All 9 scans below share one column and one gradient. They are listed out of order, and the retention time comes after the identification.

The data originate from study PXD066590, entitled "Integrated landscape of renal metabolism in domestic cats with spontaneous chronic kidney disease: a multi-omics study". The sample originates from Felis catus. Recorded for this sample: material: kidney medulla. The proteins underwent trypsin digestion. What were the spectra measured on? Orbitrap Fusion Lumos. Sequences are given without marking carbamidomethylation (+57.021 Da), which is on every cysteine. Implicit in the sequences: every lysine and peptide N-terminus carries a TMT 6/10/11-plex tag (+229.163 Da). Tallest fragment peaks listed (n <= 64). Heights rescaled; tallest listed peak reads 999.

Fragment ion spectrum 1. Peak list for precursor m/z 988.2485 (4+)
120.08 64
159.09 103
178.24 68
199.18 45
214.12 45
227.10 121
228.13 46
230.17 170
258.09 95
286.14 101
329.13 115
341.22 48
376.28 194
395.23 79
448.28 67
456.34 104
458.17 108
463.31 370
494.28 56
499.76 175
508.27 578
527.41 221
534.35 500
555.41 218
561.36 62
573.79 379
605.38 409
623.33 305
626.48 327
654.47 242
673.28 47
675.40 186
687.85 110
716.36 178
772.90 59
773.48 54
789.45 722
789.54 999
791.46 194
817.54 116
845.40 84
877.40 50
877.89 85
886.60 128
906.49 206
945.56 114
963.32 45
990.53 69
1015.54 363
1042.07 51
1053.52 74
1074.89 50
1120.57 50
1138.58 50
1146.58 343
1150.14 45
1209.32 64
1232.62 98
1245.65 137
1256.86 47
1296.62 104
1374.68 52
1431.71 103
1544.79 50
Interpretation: FALNNPEMVEGLVLINVNPCAEGWM[Oxidation]DWAASK
Posterior probability: 0.99
Runners-up: -
Fragment annotation: 376.28 y1+ | 463.31 y2+ | 534.35 y3+ | 605.38 y4+ | 791.46 y5+ | 906.49 y6+ | 1053.52 y7+ | 1296.62 y9+ | 877.40 y13++ | 448.28 b2+ | 561.36 b3+ | 675.40 b4+ | 789.45 b5+ | 1015.54 b7+ | 1146.58 b8+ | 1245.65 b9+ | 1374.68 b10+ | 1431.71 b11+ | 1544.79 b12+ | 1232.62 y9-CH4SO+ | 845.40 y13-CH4SO++ | 214.12 internal NV | 227.10 internal PE | 228.13 internal LN | 258.09 internal PC | 286.14 internal VEG | 329.13 internal PCA | 341.22 internal LIN | 458.17 internal PCAE | 120.08 imm. F | 159.09 imm. W | 230.17 tag ion | 877.89 y13++ isotope
tR = 164.4 min

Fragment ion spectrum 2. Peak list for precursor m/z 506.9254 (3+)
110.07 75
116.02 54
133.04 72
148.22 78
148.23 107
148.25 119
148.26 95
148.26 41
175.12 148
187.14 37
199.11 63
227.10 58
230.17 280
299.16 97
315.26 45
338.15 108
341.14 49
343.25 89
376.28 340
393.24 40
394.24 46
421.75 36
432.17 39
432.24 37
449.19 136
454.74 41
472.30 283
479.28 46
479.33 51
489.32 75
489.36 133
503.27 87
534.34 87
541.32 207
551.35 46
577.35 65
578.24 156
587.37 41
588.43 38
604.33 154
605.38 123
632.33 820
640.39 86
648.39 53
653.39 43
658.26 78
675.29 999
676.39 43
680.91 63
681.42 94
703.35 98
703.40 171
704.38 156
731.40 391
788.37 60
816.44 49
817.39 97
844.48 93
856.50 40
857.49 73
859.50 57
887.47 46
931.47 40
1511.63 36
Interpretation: IECVLPENCR
Posterior probability: 0.99
Runners-up: -
Fragment annotation: 175.12 y1+ | 449.19 y3+ | 578.24 y4+ | 675.29 y5+ | 338.15 y5++ | 788.37 y6+ | 343.25 b1+ | 472.30 b2+ | 632.33 b3+ | 731.40 b4+ | 844.48 b5+ | 432.17 y3-NH3+ | 658.26 y5-NH3+ | 315.26 a1+ | 604.33 a3+ | 703.40 a4+ | 199.11 internal PE-CO | 227.10 internal PE | 341.14 internal PEN | 133.04 imm. C(cam) | 230.17 tag ion
tR = 69.6 min

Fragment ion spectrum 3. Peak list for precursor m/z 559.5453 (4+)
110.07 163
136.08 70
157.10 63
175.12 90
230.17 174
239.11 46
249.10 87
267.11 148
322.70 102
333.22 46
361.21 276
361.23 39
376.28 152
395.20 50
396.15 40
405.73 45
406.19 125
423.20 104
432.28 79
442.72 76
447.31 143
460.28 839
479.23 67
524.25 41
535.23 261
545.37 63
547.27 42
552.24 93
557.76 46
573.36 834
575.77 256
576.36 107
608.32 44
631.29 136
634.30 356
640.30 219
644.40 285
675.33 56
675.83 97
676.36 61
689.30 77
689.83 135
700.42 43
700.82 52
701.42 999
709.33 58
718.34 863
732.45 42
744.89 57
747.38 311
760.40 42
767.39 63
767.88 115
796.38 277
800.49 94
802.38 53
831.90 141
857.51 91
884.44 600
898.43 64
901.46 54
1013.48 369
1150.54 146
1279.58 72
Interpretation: MVLAGVGVEHEHLVECAR
Posterior probability: 0.99
Runners-up: -
Fragment annotation: 175.12 y1+ | 406.19 y3+ | 535.23 y4+ | 634.30 y5+ | 747.38 y6+ | 884.44 y7+ | 442.72 y7++ | 1013.48 y8+ | 1150.54 y9+ | 575.77 y9++ | 1279.58 y10+ | 640.30 y10++ | 689.83 y11++ | 718.34 y12++ | 479.23 y12+++ | 767.88 y13++ | 796.38 y14++ | 831.90 y15++ | 361.21 b1+ | 460.28 b2+ | 573.36 b3+ | 644.40 b4+ | 701.42 b5+ | 800.49 b6+ | 857.51 b7+ | 676.36 b11++ | 744.89 b12++ | 631.29 y10-H2O++ | 709.33 y12-H2O++ | 333.22 a1+ | 432.28 a2+ | 545.37 a3+ | 157.10 internal GV | 239.11 internal EH-CO | 249.10 internal EH-H2O | 267.11 internal EH | 396.15 internal EHE | 423.20 internal GVEH | 110.07 imm. H | 230.17 tag ion
tR = 65.6 min

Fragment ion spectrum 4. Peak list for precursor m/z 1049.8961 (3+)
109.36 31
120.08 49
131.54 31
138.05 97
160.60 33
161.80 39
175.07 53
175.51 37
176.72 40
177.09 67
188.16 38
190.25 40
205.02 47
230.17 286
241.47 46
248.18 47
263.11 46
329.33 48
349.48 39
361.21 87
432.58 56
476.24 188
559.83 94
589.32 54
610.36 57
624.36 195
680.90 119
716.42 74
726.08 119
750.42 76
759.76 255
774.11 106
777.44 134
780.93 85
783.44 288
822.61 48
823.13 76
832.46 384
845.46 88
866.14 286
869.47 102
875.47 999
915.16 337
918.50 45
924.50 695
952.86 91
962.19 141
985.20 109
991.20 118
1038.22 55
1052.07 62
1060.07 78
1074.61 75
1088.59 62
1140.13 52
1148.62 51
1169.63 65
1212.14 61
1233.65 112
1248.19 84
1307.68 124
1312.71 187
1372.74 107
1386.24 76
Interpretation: MDLTAKELAEEKETAFEFLSSA
Posterior probability: 0.99
Runners-up: -
Fragment annotation: 177.09 y2+ | 361.21 b1+ | 476.24 b2+ | 589.32 b3+ | 559.83 b6++ | 624.36 b7++ | 680.90 b8++ | 716.42 b9++ | 780.93 b10++ | 845.46 b11++ | 1248.19 b16++ | 1312.71 b17++ | 1386.24 b18++ | 120.08 imm. F | 230.17 tag ion
tR = 156.7 min

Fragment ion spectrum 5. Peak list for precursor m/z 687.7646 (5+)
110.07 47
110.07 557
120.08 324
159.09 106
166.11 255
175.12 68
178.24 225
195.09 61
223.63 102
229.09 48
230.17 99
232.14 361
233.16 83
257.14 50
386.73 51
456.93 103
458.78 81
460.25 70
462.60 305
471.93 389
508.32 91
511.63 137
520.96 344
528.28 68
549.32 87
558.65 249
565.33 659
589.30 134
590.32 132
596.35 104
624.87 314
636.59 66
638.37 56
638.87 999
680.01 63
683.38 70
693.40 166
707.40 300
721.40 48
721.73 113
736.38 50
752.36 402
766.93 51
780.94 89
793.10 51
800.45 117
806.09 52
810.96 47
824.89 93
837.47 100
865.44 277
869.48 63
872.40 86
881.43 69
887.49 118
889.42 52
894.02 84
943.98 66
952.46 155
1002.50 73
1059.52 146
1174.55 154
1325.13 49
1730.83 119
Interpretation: VDDKVNFHFILFNNVDGHLYELDGR
Posterior probability: 0.99
Runners-up: -
Fragment annotation: 175.12 y1+ | 232.14 y2+ | 460.25 y4+ | 589.30 y5+ | 752.36 y6+ | 865.44 y7+ | 1002.50 y8+ | 1059.52 y9+ | 1174.55 y10+ | 824.89 y14++ | 881.43 y15++ | 458.78 b4++ | 508.32 b5++ | 565.33 b6++ | 638.87 b7++ | 707.40 b8++ | 471.93 b8+++ | 780.94 b9++ | 520.96 b9+++ | 837.47 b10++ | 558.65 b10+++ | 894.02 b11++ | 596.35 b11+++ | 683.38 b13+++ | 721.40 b14+++ | 195.09 internal GH | 229.09 internal NN | 110.07 imm. H | 120.08 imm. F | 230.17 tag ion | 721.73 b14+++ isotope
tR = 140.8 min

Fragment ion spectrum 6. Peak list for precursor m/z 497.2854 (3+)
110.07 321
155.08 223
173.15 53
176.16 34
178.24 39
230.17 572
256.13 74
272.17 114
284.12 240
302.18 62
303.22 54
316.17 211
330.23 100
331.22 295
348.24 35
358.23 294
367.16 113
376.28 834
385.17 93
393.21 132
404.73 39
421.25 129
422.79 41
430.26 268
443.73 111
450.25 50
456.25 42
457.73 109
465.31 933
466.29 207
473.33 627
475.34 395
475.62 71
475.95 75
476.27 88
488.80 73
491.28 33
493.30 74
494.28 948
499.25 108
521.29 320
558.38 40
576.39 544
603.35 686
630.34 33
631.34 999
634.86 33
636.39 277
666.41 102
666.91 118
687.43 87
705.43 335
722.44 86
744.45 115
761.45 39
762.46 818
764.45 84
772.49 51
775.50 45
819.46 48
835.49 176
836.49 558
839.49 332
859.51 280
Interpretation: TYHPGETVK
Posterior probability: 0.99
Runners-up: -
Fragment annotation: 376.28 y1+ | 475.34 y2+ | 576.39 y3+ | 705.43 y4+ | 762.46 y5+ | 859.51 y6+ | 430.26 y6++ | 331.22 b1+ | 494.28 b2+ | 631.34 b3+ | 316.17 b3++ | 393.21 b5++ | 457.73 b6++ | 558.38 y3-H2O+ | 687.43 y4-H2O+ | 744.45 y5-H2O+ | 421.25 y6-H2O++ | 476.27 b2-H2O+ | 499.25 b7-H2O++ | 303.22 a1+ | 466.29 a2+ | 603.35 a3+ | 491.28 precursor-H2O+++ | 155.08 internal PG | 284.12 internal PGE | 385.17 internal PGET | 110.07 imm. H | 230.17 tag ion
tR = 22.8 min

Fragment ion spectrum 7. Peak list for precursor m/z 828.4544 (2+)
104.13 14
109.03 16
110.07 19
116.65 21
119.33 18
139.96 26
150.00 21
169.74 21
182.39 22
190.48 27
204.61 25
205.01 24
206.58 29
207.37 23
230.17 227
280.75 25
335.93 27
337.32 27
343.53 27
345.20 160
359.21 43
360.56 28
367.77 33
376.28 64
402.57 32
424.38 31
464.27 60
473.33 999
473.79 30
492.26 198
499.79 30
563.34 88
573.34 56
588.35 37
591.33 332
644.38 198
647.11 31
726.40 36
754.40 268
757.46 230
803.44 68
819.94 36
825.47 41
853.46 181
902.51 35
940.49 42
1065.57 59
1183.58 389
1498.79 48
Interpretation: DFVYVSQDPK
Posterior probability: 0.99
Runners-up: -
Fragment annotation: 376.28 y1+ | 473.33 y2+ | 588.35 y3+ | 803.44 y5+ | 902.51 y6+ | 1065.57 y7+ | 345.20 b1+ | 492.26 b2+ | 591.33 b3+ | 754.40 b4+ | 853.46 b5+ | 940.49 b6+ | 1183.58 b8+ | 464.27 a2+ | 563.34 a3+ | 726.40 a4+ | 825.47 a5+ | 819.94 precursor-NH3++ | 230.17 tag ion
tR = 82.6 min

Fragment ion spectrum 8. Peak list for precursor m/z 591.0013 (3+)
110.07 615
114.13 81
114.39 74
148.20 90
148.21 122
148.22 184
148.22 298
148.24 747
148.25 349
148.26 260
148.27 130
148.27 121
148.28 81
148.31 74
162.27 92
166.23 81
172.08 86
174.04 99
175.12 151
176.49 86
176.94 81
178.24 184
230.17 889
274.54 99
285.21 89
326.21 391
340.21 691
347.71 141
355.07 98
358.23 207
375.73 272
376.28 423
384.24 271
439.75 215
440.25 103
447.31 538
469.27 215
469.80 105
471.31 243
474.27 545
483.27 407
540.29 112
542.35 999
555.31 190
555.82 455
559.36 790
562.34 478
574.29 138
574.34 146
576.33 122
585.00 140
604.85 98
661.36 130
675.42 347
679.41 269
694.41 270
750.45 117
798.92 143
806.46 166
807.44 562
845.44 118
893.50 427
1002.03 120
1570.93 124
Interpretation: QLAHAQSMLDAK
Posterior probability: 0.99
Runners-up: -
Fragment annotation: 376.28 y1+ | 447.31 y2+ | 562.34 y3+ | 675.42 y4+ | 806.46 y5+ | 893.50 y6+ | 358.23 b1+ | 471.31 b2+ | 542.35 b3+ | 679.41 b4+ | 340.21 b4++ | 750.45 b5+ | 375.73 b5++ | 439.75 b6++ | 483.27 b7++ | 474.27 b7-H2O++ | 585.00 precursor-H2O+++ | 110.07 imm. H | 230.17 tag ion
tR = 43.6 min

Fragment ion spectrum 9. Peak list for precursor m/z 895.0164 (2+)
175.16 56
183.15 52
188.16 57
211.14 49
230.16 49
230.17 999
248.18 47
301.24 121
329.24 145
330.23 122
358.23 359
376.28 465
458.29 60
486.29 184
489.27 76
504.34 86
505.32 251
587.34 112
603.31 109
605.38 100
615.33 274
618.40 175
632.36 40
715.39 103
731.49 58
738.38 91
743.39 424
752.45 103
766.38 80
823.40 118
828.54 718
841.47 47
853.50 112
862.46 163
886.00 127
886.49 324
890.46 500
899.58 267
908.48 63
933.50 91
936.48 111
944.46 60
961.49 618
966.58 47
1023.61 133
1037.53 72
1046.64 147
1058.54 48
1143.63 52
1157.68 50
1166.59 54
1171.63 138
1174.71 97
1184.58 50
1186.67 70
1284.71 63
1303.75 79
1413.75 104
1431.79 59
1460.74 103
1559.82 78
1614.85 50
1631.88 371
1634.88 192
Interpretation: QQEQFAPILEK
Posterior probability: 0.99
Runners-up: -
Fragment annotation: 376.28 y1+ | 505.32 y2+ | 618.40 y3+ | 731.49 y4+ | 828.54 y5+ | 899.58 y6+ | 1046.64 y7+ | 1174.71 y8+ | 1303.75 y9+ | 1431.79 y10+ | 358.23 b1+ | 486.29 b2+ | 615.33 b3+ | 743.39 b4+ | 890.46 b5+ | 961.49 b6+ | 1058.54 b7+ | 1171.63 b8+ | 1284.71 b9+ | 1413.75 b10+ | 1157.68 y8-NH3+ | 944.46 b6-NH3+ | 330.23 a1+ | 458.29 a2+ | 587.34 a3+ | 715.39 a4+ | 862.46 a5+ | 933.50 a6+ | 1143.63 a8+ | 183.15 internal PI-CO | 211.14 internal PI | 230.17 tag ion
Likely interfering peptide: VCNYGLTFTQK (2+), giving 489.27 b2+ | 504.34 y2+ | 603.31 b3+ | 605.38 y3+ | 752.45 y4+ | 766.38 b4+ | 823.40 b5+ | 853.50 y5+ | 936.48 b6+ | 966.58 y6+ | 1023.61 y7+ | 1037.53 b7+ | 1186.67 y8+ | 1460.74 y10+
tR = 104.4 min